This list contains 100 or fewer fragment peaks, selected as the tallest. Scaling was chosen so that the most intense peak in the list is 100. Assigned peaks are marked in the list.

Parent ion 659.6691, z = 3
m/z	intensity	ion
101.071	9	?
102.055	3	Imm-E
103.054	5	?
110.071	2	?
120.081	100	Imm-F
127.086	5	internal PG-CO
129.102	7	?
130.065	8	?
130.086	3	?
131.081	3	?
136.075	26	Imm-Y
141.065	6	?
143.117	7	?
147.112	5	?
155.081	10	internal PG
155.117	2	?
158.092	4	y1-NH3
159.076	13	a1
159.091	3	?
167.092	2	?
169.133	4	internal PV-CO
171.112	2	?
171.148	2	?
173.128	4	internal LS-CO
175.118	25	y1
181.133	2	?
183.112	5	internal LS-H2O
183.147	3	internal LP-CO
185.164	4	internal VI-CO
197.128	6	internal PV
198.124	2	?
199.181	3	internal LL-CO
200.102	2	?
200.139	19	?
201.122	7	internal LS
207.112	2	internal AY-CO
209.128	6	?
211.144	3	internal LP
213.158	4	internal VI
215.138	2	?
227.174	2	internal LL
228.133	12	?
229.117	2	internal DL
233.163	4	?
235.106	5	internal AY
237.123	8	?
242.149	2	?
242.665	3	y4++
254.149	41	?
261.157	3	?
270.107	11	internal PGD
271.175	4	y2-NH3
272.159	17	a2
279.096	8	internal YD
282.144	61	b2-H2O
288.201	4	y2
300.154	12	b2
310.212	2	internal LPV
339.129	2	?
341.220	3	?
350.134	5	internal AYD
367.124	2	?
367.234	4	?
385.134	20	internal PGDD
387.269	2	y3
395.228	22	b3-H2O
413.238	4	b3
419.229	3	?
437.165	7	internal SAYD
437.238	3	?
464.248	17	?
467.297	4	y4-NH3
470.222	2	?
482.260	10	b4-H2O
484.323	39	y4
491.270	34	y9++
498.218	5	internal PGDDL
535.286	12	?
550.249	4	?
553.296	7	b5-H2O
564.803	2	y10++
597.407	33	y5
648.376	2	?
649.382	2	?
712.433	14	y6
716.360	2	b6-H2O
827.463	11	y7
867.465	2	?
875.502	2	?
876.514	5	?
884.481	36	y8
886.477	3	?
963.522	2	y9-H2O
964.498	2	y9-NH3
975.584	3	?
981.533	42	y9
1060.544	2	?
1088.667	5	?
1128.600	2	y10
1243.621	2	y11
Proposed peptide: (cam)-ELLSAYDFPGDDLPVIR
Certainty: 0.35
Other possibilities: E(cam)LLSAYDFPGDDLPVIR 0.30

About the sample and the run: Digested with trypsin. The instrument in this experiment was Q Exactive HF; ions were fragmented by HCD.